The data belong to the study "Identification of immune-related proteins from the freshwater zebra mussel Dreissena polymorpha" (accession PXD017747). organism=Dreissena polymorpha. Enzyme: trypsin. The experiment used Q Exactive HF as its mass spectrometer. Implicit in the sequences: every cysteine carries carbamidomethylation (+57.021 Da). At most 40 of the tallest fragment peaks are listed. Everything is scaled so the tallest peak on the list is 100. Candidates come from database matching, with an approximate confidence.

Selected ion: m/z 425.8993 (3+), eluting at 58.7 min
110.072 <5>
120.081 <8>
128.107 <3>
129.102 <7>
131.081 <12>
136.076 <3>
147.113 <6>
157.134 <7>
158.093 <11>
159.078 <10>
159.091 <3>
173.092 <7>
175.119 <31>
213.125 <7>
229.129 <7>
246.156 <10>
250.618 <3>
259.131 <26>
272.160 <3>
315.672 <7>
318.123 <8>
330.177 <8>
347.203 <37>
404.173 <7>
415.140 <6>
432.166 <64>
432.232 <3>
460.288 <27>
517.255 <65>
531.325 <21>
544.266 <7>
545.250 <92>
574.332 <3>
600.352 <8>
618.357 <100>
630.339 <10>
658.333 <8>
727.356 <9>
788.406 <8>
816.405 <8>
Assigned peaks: [(175.119, "y1"), (246.156, "y2"), (347.203, "y3"), (460.288, "y4"), (531.325, "y5"), (618.357, "y6"), (432.166, "b3"), (545.250, "b4"), (658.333, "b5"), (816.405, "b7"), (158.093, "y1-NH3"), (229.129, "y2-NH3"), (330.177, "y3-NH3"), (600.352, "y6-H2O"), (415.140, "b3-NH3"), (727.356, "b6-H2O"), (404.173, "a3"), (517.255, "a4"), (630.339, "a5"), (788.406, "a7"), (131.081, "SA-CO internal"), (159.078, "SA internal"), (173.092, "TA internal"), (272.160, "ISA internal")]
Best hit: CRN(deam)IISALTAR
Assignment confidence: 75%
Next best: CR(cit)NIISALTAR 15%
The site of the modification is ambiguous.
Protein match: Uncharacterized protein (DPMN_037637, A0A9D4RQ01)
Protein positions: 94-104
Organism: Dreissena polymorpha